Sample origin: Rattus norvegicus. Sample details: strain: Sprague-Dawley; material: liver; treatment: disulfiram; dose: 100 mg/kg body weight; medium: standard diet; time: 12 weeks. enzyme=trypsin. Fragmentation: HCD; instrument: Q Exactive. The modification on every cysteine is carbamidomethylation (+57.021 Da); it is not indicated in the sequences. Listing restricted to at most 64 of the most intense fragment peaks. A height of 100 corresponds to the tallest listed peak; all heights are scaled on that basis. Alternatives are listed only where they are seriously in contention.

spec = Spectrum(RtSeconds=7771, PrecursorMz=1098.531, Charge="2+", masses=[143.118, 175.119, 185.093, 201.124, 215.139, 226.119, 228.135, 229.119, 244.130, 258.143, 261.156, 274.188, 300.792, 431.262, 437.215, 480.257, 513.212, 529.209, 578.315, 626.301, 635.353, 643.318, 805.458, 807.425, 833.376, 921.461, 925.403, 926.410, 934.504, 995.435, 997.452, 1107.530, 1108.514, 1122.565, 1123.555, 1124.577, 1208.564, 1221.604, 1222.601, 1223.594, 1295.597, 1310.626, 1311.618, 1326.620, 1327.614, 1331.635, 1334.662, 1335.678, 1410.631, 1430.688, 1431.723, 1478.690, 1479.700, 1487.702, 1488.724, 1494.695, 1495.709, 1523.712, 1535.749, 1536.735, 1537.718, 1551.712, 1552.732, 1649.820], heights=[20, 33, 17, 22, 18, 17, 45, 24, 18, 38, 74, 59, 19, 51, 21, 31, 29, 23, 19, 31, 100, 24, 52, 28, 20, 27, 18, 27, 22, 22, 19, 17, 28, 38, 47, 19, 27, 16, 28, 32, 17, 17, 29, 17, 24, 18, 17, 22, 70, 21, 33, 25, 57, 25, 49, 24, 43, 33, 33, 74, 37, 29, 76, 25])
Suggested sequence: DIITTELN(deam)SATDNPMVFASR [0.90]
Molecular formula: C93H150N24O35S
Theoretical neutral mass: 2195.0416 Da
Bonds covered: 9 of 19
Protein's organism: Rattus norvegicus
Residues whose order the peaks leave open: D1-I2, I3-E6, A10-D12, P14-V16, F17-S19
Peak identities:
1410.631,y13
1523.712,y14
175.119,y1
480.257,y4
807.425,y7
921.461,y8
1208.564,y11
229.119,b2
201.124,a2
1295.597,y12